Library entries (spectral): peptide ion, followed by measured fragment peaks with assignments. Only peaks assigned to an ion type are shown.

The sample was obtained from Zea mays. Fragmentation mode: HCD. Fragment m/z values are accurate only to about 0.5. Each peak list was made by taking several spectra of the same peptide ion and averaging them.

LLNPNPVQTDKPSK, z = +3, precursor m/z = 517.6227
999.65 Th / 1.000 = y9,
199.24 Th / 0.974 = a2,
606.01 Th / 0.618 = y11++,
227.23 Th / 0.394 = b2,
500.34 Th / 0.381 = y9++,
803.52 Th / 0.338 = y7,
1000.62 Th / 0.328 = y9 isotope,
331.26 Th / 0.316 = y3,
786.52 Th / 0.258 = y7-NH3,
459.39 Th / 0.256 = y4,
675.49 Th / 0.247 = y6,
557.47 Th / 0.211 = y10++ or y5-NH3,
663.06 Th / 0.209 = y12++,
552.37 Th / 0.151 = b5,
341.27 Th / 0.145 = b3,
147.16 Th / 0.141 = y1,
325.23 Th / 0.113 = b6++,
785.50 Th / 0.108 = y7-H2O,
902.54 Th / 0.107 = y8
Reliability: very strong

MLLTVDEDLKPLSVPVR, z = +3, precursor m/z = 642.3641
767.61 Th / 1.000 = y7,
217.20 Th / 0.650 = a2,
784.67 Th / 0.374 = y14++,
768.57 Th / 0.306 = y7 isotope,
245.18 Th / 0.279 = b2,
895.68 Th / 0.189 = y8,
734.15 Th / 0.181 = y13++,
684.60 Th / 0.155 = y12++,
1008.75 Th / 0.118 = y9,
557.46 Th / 0.092 = y5,
1367.85 Th / 0.087 = y12,
627.06 Th / 0.083 = y11++,
896.67 Th / 0.077 = y8 isotope,
673.40 Th / 0.069 = b6,
1123.77 Th / 0.064 = y10,
655.42 Th / 0.056 = b6-H2O,
175.19 Th / 0.054 = y1,
670.56 Th / 0.051 = y6,
358.25 Th / 0.050 = b3,
384.35 Th / 0.049 = y7++,
354.28 Th / 0.048 = y3-NH3,
1009.73 Th / 0.043 = y9 isotope,
1252.82 Th / 0.043 = y11,
470.41 Th / 0.039 = y4,
448.41 Th / 0.039 = y8++,
441.34 Th / 0.036 = b4-H2O,
750.51 Th / 0.032 = y7-NH3
Reliability: very strong